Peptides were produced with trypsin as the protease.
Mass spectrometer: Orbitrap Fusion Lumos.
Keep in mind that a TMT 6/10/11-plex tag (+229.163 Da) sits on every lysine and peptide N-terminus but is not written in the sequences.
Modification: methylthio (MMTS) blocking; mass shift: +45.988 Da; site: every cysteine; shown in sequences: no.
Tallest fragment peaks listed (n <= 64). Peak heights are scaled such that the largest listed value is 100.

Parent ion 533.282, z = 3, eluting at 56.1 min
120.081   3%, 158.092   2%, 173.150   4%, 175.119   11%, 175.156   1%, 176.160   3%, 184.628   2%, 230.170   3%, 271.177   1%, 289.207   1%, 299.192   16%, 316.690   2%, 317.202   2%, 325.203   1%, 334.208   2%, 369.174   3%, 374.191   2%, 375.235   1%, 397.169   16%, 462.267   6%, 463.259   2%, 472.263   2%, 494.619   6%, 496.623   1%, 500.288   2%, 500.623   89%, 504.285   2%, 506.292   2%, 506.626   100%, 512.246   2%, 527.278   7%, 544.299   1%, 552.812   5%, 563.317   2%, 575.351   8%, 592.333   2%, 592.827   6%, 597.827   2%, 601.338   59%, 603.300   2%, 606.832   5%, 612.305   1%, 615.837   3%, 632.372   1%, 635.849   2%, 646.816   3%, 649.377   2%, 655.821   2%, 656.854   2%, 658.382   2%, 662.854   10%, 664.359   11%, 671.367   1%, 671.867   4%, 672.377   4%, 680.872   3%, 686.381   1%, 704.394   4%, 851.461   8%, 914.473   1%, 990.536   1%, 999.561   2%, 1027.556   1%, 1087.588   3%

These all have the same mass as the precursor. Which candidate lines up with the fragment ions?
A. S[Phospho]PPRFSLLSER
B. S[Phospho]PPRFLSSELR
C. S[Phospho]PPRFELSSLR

C

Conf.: 0.99
Marked peaks: 175.119 y1, 375.235 y3, 462.267 y4, 575.351 y5, 704.394 y6, 851.461 y7, 504.285 y8++, 552.812 y9++, 601.338 y10++, 397.169 b1, 374.191 b4++, 512.246 b6++, 612.305 b8++, 655.821 b9++, 158.092 y1-NH3, 271.177 y2-NH3, 686.381 y6-H2O, 990.536 y8-NH3, 1087.588 y9-NH3, 544.299 y9-NH3++, 592.333 y10-H2O++, 592.827 y10-NH3++, 325.203 b4-H3PO4++, 463.259 b6-H3PO4++, 563.317 b8-H3PO4++, 603.300 b8-H2O++, 606.832 b9-H3PO4++, 646.816 b9-H2O++, 369.174 a1, 500.623 precursor-H3PO4+++, 527.278 precursor-H2O+++, 120.081 imm F, 230.170 intact tag